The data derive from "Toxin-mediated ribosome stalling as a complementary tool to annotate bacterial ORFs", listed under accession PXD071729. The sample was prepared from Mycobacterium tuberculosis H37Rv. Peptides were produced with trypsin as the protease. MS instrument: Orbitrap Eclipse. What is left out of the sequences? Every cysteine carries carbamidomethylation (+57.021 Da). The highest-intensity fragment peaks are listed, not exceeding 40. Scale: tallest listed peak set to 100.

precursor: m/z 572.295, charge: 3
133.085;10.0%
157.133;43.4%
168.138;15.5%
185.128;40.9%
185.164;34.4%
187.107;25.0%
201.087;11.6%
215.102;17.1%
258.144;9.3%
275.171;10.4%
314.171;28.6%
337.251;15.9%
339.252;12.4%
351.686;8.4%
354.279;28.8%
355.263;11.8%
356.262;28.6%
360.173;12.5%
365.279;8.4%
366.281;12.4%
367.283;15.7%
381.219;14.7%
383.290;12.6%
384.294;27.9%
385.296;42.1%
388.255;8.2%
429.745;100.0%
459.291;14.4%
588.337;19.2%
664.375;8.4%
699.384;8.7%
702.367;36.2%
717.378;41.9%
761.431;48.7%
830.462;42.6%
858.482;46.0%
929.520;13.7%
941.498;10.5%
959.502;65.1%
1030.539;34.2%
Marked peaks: y6+ 702.367; y6++ 351.686
Putative peptide: SAEVEALEALPDTEIK, 60%; anything else, 40%
Measured neutral mass: 1713.863 Da
Further peaks fit a co-eluting peptide: LAELEEALQK, charge 2, m/z 572.32; its peaks: b2+ 185.128; y2+ 275.171; b3+ 314.171; y3+ 388.255; y4+ 459.291; y5+ 588.337; y6+ 717.378; y7+ 830.462; y8+ 959.502; y9+ 1030.539